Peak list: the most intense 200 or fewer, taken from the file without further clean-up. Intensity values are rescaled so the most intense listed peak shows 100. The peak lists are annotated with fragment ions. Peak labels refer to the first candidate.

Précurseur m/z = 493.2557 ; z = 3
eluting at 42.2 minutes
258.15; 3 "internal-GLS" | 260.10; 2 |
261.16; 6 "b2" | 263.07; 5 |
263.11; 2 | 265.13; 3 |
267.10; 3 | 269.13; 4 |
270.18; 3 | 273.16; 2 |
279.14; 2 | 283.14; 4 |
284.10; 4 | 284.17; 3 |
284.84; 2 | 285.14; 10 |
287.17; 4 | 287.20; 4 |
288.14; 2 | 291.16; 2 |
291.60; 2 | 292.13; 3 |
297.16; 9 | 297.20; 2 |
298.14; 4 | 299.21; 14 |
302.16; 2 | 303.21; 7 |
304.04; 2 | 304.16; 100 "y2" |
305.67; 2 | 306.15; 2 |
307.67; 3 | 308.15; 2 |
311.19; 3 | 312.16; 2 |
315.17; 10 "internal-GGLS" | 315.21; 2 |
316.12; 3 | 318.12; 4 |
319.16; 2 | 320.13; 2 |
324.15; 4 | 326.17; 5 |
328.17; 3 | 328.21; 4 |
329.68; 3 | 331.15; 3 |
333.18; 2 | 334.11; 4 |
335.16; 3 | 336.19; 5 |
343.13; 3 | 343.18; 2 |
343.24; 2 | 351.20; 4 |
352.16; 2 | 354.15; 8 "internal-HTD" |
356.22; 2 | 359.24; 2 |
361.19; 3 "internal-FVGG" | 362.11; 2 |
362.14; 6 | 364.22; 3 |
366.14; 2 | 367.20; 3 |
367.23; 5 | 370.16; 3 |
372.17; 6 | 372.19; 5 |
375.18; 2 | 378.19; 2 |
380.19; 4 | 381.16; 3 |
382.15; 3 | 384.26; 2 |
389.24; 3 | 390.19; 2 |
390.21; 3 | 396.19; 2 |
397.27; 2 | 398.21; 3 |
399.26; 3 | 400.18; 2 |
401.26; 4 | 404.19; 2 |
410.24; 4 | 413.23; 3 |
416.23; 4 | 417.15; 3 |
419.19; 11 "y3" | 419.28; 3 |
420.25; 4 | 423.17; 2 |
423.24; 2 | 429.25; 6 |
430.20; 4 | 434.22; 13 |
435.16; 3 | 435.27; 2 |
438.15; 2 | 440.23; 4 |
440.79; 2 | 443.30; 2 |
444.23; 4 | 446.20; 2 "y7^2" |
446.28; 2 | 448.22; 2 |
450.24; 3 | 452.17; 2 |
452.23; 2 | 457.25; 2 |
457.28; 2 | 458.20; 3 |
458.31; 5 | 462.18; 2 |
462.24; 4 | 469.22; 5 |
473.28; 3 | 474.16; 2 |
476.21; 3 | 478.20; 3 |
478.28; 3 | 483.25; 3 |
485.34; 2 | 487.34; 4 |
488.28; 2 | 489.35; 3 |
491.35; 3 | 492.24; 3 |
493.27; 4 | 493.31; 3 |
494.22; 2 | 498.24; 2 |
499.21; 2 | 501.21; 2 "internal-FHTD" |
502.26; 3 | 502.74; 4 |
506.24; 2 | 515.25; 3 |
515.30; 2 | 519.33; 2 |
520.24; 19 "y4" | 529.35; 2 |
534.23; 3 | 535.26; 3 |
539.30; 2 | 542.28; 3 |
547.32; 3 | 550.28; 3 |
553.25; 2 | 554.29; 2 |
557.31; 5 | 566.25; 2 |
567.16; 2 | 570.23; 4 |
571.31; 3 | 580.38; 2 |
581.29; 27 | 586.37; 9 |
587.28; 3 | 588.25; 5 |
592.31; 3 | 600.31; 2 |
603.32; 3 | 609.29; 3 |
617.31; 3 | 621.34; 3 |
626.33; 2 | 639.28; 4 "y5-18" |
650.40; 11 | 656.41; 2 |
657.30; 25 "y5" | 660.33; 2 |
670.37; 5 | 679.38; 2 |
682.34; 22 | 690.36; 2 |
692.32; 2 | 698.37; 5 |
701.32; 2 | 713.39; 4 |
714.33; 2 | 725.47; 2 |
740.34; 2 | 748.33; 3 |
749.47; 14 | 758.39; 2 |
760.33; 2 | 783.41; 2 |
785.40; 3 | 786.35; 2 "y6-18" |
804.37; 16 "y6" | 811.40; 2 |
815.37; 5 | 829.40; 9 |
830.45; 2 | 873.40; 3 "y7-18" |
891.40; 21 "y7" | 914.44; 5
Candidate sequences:
  IFVGGLSFHTDER (confidence 99%)
Calculated monoisotopic mass: 1476.7361 Da
Bond coverage: 7 of 12
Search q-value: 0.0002
Source protein: Uncharacterized protein (LOC123447135, A0A8I6X8X3)
Protein positions: 9-21
Protein's organism: Hordeum vulgare
Neutral mass: 1476.745 Da

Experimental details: Sample from Hordeum vulgare. The study characterises the proteome of barley mitotic metaphase chromosomes purified by flow cytometric sorting, testing several nuclease-assisted protein extraction and peptide fractionation protocols. Enrichment of chromosomal proteins was assessed against the original root-tip homogenate and the chromosome-depleted fraction. Recorded for this sample: strain: Morex. The enzyme used for digestion was trypsin. The mass spectrometer used for acquisition was maXis.